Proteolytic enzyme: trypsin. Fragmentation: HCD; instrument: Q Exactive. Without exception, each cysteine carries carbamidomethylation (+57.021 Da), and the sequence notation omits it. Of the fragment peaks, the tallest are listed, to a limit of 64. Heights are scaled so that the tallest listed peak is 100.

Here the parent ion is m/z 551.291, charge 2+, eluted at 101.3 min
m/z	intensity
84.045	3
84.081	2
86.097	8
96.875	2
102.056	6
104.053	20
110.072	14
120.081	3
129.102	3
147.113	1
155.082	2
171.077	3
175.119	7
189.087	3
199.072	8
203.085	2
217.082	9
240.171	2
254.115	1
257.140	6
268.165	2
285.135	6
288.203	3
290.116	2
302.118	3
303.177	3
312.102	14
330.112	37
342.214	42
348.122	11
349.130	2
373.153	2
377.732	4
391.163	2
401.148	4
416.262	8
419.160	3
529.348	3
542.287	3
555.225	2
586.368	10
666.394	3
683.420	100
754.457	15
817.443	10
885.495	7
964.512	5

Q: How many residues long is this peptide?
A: Residues: 9.

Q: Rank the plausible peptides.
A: HFGTIEELR
ID confidence: 0.95

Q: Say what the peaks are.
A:
| m/z | ion |
|---|---|
| 84.045 | imm(E-H2O) |
| 86.097 | imm(L/I) |
| 102.056 | imm(E) |
| 110.072 | imm(H) |
| 120.081 | imm(F) |
| 175.119 | y(1) |
| 257.140 | a(2) |
| 285.135 | b(2) |
| 288.203 | y(2) |
| 542.287 | p-H2O++ |
| 817.443 | y(7) |
| 964.512 | y(8) |

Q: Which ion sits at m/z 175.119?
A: Assignment for m/z 175.119: y(1), i.e. the last residue (R), charge 1+.

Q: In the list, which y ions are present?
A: y1, y2, y7 and y8.